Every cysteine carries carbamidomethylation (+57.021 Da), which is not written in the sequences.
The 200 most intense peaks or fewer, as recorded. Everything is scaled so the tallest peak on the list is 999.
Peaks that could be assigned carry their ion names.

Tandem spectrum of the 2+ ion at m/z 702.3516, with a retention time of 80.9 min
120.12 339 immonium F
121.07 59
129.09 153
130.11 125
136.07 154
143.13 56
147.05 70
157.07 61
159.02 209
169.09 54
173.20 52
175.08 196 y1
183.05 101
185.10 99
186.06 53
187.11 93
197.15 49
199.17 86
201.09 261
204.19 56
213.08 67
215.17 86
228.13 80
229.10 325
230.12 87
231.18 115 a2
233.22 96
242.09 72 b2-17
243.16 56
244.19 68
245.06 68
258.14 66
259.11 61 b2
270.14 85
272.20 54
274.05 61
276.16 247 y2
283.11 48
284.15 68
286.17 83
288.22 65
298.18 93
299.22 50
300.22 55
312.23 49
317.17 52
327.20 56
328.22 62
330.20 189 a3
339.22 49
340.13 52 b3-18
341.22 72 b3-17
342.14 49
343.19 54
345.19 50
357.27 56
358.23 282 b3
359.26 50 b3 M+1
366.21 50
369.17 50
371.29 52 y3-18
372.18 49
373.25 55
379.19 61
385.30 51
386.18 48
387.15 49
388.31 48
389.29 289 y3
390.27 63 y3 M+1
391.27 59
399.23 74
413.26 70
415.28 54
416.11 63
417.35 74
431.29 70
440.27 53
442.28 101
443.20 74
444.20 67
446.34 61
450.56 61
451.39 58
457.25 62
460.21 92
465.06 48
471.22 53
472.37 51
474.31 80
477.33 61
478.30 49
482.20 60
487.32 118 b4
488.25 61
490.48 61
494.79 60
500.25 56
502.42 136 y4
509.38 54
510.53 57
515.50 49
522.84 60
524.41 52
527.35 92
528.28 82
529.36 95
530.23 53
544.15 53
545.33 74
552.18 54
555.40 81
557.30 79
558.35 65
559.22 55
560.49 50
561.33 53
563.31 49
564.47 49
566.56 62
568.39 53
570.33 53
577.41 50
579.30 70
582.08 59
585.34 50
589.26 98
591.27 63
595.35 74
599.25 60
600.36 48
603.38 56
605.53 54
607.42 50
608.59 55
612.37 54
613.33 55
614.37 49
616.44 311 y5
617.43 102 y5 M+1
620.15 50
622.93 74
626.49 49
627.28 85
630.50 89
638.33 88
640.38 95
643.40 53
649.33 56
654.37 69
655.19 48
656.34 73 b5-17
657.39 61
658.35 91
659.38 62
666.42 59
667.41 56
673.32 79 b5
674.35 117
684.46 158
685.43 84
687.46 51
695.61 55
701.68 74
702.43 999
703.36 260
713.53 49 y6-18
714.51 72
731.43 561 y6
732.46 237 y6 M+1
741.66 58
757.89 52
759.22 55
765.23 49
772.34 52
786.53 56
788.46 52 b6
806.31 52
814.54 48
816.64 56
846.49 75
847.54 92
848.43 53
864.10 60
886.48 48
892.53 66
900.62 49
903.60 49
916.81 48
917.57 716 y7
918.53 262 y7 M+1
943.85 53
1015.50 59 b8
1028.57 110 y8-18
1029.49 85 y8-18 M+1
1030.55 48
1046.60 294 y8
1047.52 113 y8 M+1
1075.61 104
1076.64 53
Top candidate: (-17.03)-QFVEWDNILTR, secure, 99%
Mods: cyclisation to pyroglutamate on the N-terminus
Calculated monoisotopic mass: 1402.6881 Da
Error: +0.4 ppm
Matched intensity: 30%
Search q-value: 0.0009
Protein: Dynactin subunit 3 (A0A913Y725)
Position in protein: 169-179
Taxon: Exaiptasia diaphana
Order not fixed by the main ion series: Q1-F2

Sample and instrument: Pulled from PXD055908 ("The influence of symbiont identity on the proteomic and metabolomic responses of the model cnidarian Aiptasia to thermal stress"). In terms of species, the sample is from Exaiptasia diaphana. The study asks how the identity of the dinoflagellate symbiont (native Breviolum minutum versus non-native Symbiodinium microadriaticum or Durusdinium trenchii) shapes the host proteome and metabolome response of the anemone Aiptasia to heat stress. Inoculated anemones were kept at control temperature or ramped to 32 °C, with 5 replicate jars per symbiont and temperature, and the host fraction was analysed. Conditions of this sample: material: host tissue fraction (symbionts removed). Proteins were subjected to digestion with trypsin. How were the spectra acquired? On Orbitrap Fusion Lumos, using HCD. Expect fragment mass errors of up to 0.5 m/z.